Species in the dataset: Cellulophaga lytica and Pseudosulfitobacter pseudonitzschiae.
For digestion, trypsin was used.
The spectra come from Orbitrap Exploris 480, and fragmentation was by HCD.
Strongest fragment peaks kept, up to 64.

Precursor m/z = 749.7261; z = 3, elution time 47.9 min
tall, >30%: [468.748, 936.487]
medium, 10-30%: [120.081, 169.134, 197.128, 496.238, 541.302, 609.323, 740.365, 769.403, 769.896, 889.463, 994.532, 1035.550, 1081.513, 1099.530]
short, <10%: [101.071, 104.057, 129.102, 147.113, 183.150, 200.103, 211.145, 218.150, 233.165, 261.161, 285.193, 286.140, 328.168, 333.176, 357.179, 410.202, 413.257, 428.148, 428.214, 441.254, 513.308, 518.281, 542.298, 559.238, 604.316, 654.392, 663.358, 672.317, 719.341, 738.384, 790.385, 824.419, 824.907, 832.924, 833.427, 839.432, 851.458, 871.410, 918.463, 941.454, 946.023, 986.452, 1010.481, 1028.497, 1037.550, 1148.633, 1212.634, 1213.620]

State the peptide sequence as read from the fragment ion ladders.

With m/z 749.7261 and charge 3+, the precursor has a neutral mass of 2246.156 Da.

Reading the y ions from the C-terminus, with water plus a proton (19.018) as the start:
y1 147.113: +128.095 = K
y2 218.150: +71.037 = A
y3 333.176: +115.026 = D
y4 496.238: +163.062 = Y
y5 609.323: +113.085 = L/I
y6 740.365: +131.042 = M
y7 839.432: +99.067 = V
y8 936.487: +97.055 = P
y9 1035.550: +99.063 = V
y10 1148.633: +113.083 = L/I
Difference between MH+ and the last y ion: 1098.53 = residues not identified by this step

b series, N-terminal residue first, counted from a proton (1.007):
b(n) 200.103: +199.096 = a gap, perhaps A + Q
b(n) 428.214: +228.111 = a gap, perhaps D + L/I, or E + V, or M + P
b(n) 541.302: +113.088 = L/I
b(n) 654.392: +113.090 = L/I
b(n) 769.403: +115.011 = D
b(n) 941.454: +172.051 = a gap, perhaps D + G
b(n) 1028.497: +87.043 = S
b(n) 1099.530: +71.033 = A

So far the sequence reads [199.096 Da][228.111 Da]LLD[172.051 Da]SALVPVMLYDAK, with masses in place of the unread parts. Read L as L or I.

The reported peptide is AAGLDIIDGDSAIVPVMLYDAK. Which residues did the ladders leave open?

AAG weighs 199.096, for the gap of 199.096.
LD weighs 228.111, for the gap of 228.111.
GD weighs 172.048, for the gap of 172.051.
Peptide mass: 2246.150 Da (calculated).

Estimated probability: 0.99
Annotation: 129.102: y1-H2O | 147.113: y1 | 169.134: internal VP-CO | 197.128: internal VP | 200.103: b3 | 218.150: y2 | 286.140: internal GLD | 328.168: internal PVM | 333.176: y3 | 357.179: internal AGLD | 410.202: b5-H2O | 428.214: b5 | 441.254: internal PVML | 468.748: y8++ | 496.238: y4 | 518.281: y9++ | 541.302: b6 | 604.316: internal PVMLY | 609.323: y5 | 654.392: b7 | 719.341: internal PVMLYD | 740.365: y6 | 769.403: b8 | 839.432: y7 | 918.463: y8-H2O | 936.487: y8 | 941.454: b10 | 1010.481: b11-H2O | 1028.497: b11 | 1035.550: y9 | 1081.513: b12-H2O | 1099.530: b12 | 1148.633: y10